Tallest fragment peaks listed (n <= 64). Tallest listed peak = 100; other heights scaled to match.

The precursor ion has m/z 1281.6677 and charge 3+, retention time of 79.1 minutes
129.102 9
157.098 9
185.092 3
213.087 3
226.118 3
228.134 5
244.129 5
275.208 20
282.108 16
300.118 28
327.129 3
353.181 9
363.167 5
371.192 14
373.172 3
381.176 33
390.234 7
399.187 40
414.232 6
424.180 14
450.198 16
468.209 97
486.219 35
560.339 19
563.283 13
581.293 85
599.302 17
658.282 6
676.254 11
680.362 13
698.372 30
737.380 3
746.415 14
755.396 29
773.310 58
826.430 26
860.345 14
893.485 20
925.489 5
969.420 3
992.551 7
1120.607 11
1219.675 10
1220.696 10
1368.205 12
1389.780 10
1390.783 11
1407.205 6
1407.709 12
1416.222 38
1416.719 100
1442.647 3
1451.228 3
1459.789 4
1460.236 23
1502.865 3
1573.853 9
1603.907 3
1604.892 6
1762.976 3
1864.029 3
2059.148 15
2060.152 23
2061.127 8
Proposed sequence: [Delta:H(2)C(2)]-EGSVSIVGAVSPPGGDFSDPVTSATLGIVQVFWGLDKK
Probability correct: 90%
Not ruled out: none in contention
Modifications: an acetaldehyde adduct on the N-terminus | Calculated monoisotopic mass: 3841.9778 Da | Intensity explained: 79% | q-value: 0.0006 | Protein match: V-type proton ATPase catalytic subunit A (ATP6V1A, P38606) | Species: Homo sapiens
Annotated peaks:
129.10 y1-H2O
157.10 int VG
185.09 a2
213.09 b2
228.13 int VQ
244.13 int DK
275.21 y2
282.11 b3-H2O
300.12 b3
327.13 int PGGD
371.19 a4
381.18 b4-H2O
390.23 y3
399.19 b4
414.23 int GLDK
424.18 int PPGGD
468.21 b5-H2O
486.22 b5
560.34 y5
581.29 b6-H2O
599.30 b6
680.36 b7-H2O
698.37 b7
737.38 b8-H2O
746.42 y6
755.40 b8
826.43 b9
893.49 y7
925.49 b10
992.55 y8
1120.61 y9
1219.68 y10
1389.78 y12
1390.78 y12 isotope
1407.21 y27-H2O++
1407.71 y27-NH3++
1416.22 y27++
1416.72 y27++ isotope
1451.23 y28-NH3++
1502.87 y13
1603.91 y14
2059.15 y19
2060.15 y19 isotope

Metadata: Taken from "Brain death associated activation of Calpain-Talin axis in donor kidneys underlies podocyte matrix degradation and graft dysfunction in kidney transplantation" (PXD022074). Source species: Homo sapiens. Proteins were subjected to digestion with trypsin. Mass spectrometer used: Q Exactive HF.